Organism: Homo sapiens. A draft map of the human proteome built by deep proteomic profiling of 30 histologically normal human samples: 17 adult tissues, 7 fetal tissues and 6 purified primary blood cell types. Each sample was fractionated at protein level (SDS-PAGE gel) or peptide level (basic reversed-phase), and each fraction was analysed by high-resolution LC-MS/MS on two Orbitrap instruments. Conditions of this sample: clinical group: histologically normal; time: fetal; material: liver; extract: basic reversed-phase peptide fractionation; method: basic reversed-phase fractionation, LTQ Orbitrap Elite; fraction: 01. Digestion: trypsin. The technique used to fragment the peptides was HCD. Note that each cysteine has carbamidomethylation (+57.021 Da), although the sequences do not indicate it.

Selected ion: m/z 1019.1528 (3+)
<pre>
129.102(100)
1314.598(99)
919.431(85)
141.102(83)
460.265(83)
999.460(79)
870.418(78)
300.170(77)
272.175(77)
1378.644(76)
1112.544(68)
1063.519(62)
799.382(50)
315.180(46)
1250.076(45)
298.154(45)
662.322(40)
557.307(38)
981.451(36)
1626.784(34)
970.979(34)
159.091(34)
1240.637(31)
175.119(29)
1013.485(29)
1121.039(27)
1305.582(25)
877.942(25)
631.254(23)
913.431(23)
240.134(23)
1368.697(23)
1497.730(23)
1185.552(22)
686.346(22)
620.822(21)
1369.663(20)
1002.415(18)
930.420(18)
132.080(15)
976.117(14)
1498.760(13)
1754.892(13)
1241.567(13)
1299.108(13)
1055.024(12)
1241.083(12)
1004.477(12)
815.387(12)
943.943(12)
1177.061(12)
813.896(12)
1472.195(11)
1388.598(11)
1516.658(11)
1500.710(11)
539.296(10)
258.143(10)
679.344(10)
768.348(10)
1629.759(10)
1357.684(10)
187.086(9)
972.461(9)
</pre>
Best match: LWKEEEDGQWKEEQKLEAHSDWVR (0.99)
Mass error: -3.5 ppm
Cleavages seen: 20 of 23
Taxon: Homo sapiens
Precursor neutral mass: 3054.437 Da
Identified fragments:
- y1, 175.119
- y3, 460.265
- y5, 662.322
- y6, 799.382
- y7, 870.418
- y8, 999.460
- y9, 1112.544
- y10, 1240.637
- y10(2+), 620.822
- y11, 1368.697
- y12, 1497.730
- y13, 1626.784
- y13(2+), 813.896
- y14, 1754.892
- y14(2+), 877.942
- y15(2+), 970.979
- y17(2+), 1063.519
- y18(2+), 1121.039
- y19(2+), 1185.552
- y20(2+), 1250.076
- y21(2+), 1314.598
- y22(2+), 1378.644
- y22(3+), 919.431
- b2, 300.170
- b4, 557.307
- b5, 686.346
- b6, 815.387
- b7, 930.420
- b15(2+), 972.461
- b20(2+), 1241.083
- y8-H2O, 981.451
- y20-NH3(2+), 1241.567
- y21-H2O(2+), 1305.582
- b4-H2O, 539.296
- a2, 272.175
- prec-NH3(3+), 1013.485
- internal KE-H2O, 240.134
- internal KE, 258.143
- internal WK, 315.180
- immonium W, 159.091